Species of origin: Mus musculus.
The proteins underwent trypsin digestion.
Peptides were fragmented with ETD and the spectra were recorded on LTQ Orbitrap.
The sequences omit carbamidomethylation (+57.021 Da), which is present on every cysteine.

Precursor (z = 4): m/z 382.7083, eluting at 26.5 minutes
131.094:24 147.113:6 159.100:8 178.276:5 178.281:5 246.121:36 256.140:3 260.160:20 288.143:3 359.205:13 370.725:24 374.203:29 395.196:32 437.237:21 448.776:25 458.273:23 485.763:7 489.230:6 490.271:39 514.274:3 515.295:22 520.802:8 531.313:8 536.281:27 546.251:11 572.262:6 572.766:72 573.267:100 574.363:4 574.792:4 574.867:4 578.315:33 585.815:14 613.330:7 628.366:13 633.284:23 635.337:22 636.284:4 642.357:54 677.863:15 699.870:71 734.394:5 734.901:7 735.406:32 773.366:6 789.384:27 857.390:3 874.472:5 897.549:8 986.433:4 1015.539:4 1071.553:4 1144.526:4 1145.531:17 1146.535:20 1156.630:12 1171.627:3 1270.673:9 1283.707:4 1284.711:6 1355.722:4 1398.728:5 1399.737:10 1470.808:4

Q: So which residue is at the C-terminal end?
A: K, lysine.

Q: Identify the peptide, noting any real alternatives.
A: LENDGSRKPGVIDK
Confidence in the match: confident, 99%

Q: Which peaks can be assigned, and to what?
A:
  147.113 y(1)
  531.313 y(5)
  628.366 y(6)
  131.094 z(1)
  246.121 z(2)
  359.205 z(3)
  458.273 z(4)
  515.295 z(5)
  370.725 z(7)²⁺
  448.776 z(8)²⁺
  520.802 z(10)²⁺
  578.315 z(11)²⁺
  635.337 z(12)²⁺
  260.160 c(2)
  374.203 c(3)
  489.230 c(4)
  546.251 c(5)
  633.284 c(6)
  789.384 c(7)
  395.196 c(7)²⁺
  1071.553 c(10)
  536.281 c(10)²⁺
  585.815 c(11)²⁺
  1283.707 c(12)
  642.357 c(12)²⁺
  1398.728 c(13)
  699.870 c(13)²⁺
  897.549 z(8)+H
  1156.630 z(11)+H
  1270.673 z(12)+H

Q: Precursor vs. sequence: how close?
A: The calculated value is m/z 382.7086, and the resulting error is -0.8 ppm.

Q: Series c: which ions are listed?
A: c2, c3, c4, c5, c6, c7, c10, c11, c12 and c13.